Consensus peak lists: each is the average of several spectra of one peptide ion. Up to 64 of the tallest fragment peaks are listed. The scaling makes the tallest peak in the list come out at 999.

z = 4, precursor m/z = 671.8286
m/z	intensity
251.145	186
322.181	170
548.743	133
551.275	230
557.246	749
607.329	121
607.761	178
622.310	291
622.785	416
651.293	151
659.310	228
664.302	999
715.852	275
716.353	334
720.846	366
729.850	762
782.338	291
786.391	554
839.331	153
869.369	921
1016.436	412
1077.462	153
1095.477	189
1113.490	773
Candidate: IHAWVQEHGGETILPFSC(cam)AFEQK - 99%
Elemental formula: C122H178N32O35S
Calculated monoisotopic mass: 2683.2853 Da
Matched intensity: 82%
Bond coverage: 11 of 22
Order not fixed by the main ion series: I1-H2, W4-V5, Q6-E11, T12-I13, F20-K23
Ion assignments: b2 251.145, b3 322.181, y4 551.275, y9++ 557.246, b5 607.329, y5 622.310, b11++ 622.785, b12-H2O++ 664.302, y12++ 720.846, b13++ 729.850, y6 782.338, b14++ 786.391, y7 869.369, y8 1016.436, y9-H2O 1095.477, y9 1113.490

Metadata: Organism(s): Zea mays. The technique used to fragment the peptides was CID.